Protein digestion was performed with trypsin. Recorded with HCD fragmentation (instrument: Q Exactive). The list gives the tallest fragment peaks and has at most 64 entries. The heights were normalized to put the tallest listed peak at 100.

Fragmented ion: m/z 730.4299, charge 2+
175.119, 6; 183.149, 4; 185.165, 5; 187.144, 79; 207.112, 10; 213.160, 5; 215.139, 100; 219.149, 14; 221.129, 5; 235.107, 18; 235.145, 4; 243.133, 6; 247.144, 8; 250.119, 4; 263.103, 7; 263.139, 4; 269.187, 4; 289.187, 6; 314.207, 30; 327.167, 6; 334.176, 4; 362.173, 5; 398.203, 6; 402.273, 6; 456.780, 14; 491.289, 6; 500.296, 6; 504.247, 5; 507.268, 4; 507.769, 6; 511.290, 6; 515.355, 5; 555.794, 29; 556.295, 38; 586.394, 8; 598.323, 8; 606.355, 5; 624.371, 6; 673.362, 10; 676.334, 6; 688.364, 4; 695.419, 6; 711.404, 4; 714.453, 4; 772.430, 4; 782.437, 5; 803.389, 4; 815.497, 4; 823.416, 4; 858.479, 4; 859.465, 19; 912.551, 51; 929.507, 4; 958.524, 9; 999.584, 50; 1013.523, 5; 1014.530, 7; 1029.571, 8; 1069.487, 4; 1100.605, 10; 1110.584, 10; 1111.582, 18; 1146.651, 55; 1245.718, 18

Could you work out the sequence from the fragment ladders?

A neutral mass of 1458.845 Da follows from the precursor at m/z 730.4299 with charge 2+.

y ladder, starting at 19.018 for water plus a proton, read from the C-terminus:
y ion 289.187: +270.169 = a gap that this step does not resolve
y ion 402.273: +113.086 = L/I
y ion 515.355: +113.082 = L/I
y ion 586.394: +71.039 = A
y ion 714.453: +128.059 = Q
y ion 815.497: +101.044 = T
y ion 912.551: +97.054 = P
y ion 999.584: +87.033 = S
y ion 1146.651: +147.067 = F
y ion 1245.718: +99.067 = V
Last y -> MH+ (whole peptide): 214.13 = a gap consistent with L/I + T

b ladder as read from the N-terminus, with a proton (1.007) as the base:
b2 215.139: +214.132 = a gap consistent with L/I + T
b3 314.207: +99.068 = V

That gives <gap 214.132>VFSPTQALL<gap 270.169>; these steps do not settle the rest. L stands for leucine or isoleucine, which have the same mass.

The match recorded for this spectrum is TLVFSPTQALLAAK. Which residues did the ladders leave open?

Gap 214.132 -> TL (214.132)
Gap 270.169 -> AAK (270.169)
Total: 1458.845 Da calculated, 1458.845 Da from the precursor.

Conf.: 0.99
Fragment matches:
ion	m/z
y3	289.187
y4	402.273
y5	515.355
y6	586.394
y7	714.453
y8	815.497
y9	912.551
y9++	456.780
y10	999.584
y10++	500.296
y11	1146.651
y12	1245.718
b2	215.139
b3	314.207
y10-H2O++	491.289
a2	187.144
internal-LV-CO	185.165
internal-FS-CO	207.112
internal-LV	213.160
internal-VF-CO	219.149
internal-FS	235.107
internal-VF	247.144
internal-PTQ	327.167
internal-VFS	334.176
internal-PTQA	398.203
internal-PTQAL	511.290
internal-PTQALL	624.371